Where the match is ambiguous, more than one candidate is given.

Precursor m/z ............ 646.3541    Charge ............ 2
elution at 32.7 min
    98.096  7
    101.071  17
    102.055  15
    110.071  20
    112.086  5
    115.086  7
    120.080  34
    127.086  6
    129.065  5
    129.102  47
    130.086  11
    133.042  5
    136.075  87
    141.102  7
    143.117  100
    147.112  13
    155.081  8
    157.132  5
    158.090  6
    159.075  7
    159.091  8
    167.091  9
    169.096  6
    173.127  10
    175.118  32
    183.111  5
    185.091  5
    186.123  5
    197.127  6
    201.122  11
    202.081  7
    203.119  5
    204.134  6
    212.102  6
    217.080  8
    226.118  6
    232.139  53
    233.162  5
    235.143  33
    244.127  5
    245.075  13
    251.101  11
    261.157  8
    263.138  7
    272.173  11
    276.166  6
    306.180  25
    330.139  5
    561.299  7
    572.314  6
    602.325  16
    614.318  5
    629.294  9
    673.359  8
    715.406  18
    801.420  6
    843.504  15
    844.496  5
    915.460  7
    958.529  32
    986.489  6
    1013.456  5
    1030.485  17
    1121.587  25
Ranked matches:
  [Carbamidomethyl]-IYDKLQEVAR (85%)
Modified residues: carbamidomethylation on the N-terminus
Formula: C57H94N16O18
Calculated monoisotopic mass: 1290.6932 Da
Matched intensity: 45%
Cleavages seen: 6 of 9
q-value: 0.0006
Protein match: Long-chain acyl-CoA synthetase 4 (U5TS58)
Protein positions: 322-331
Observed mass: 1290.694 Da
Order taken from the database: Q6-A9
Peaks accounted for: [(175.118, "y1"), (602.325, "y5"), (715.406, "y6"), (843.504, "y7"), (958.529, "y8"), (1121.587, "y9"), (561.299, "y9^2+"), (158.090, "y1-17"), (673.359, "b5-17"), (143.117, "a1"), (306.180, "a2"), (244.127, "internal DK"), (101.071, "Imm-Q"), (102.055, "Imm-E"), (112.086, "Imm-R-17"), (136.075, "Imm-Y")]

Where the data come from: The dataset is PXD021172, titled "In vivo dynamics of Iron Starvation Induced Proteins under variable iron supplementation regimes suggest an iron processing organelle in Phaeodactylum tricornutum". Species sampled: Phaeodactylum tricornutum. Recorded for this sample: material: cells. Enzyme used for proteolysis: trypsin. Data were collected on Q Exactive Plus.